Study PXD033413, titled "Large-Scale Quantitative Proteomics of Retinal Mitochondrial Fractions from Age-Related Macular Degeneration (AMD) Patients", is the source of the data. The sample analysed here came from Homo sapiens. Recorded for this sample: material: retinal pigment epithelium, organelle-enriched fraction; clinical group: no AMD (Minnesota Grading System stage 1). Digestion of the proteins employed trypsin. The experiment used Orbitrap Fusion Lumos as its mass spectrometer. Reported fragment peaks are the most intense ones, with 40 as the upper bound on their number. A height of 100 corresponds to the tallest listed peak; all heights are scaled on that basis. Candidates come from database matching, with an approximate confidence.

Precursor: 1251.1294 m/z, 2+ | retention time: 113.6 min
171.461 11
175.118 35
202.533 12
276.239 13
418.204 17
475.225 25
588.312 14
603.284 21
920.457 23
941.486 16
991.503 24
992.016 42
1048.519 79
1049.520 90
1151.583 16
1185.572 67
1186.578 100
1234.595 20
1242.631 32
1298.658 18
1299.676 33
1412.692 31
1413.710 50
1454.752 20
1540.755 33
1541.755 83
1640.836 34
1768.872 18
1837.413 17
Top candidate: LSFGDTLQVQNIHGAFNALGGADR
Match probability: 90%
Alternative assignments: -
Mods: none
Elemental formula: C109H169N33O35
Calculated mass: 2500.2459 Da
Error: -0.7 ppm
Share of listed intensity explained: 58%
Backbone bonds with an ion: 11 of 23
Protein: Endoplasmic reticulum-Golgi intermediate compartment protein 1 (ERGIC1, Q969X5)
Protein positions: 153-176
Organism: Homo sapiens
Observed mass: 2500.244 Da
Annotation:
171.461 11 n/a
175.118 35 y1
202.533 12 n/a
276.239 13 n/a
418.204 17 y4
475.225 25 y5
588.312 14 y6
603.284 21 b6-H2O
920.457 23 y9
941.486 16 n/a
991.503 24 y10
992.016 42 n/a
1048.519 79 y11
1049.520 90 y11 iso1
1151.583 16 n/a
1185.572 67 y12
1186.578 100 b11-NH3
1234.595 20 n/a
1242.631 32 n/a
1298.658 18 y13
1299.676 33 n/a
1412.692 31 y14
1413.710 50 n/a
1454.752 20 n/a
1540.755 33 y15
1541.755 83 n/a
1640.836 34 n/a
1768.872 18 n/a
1837.413 17 n/a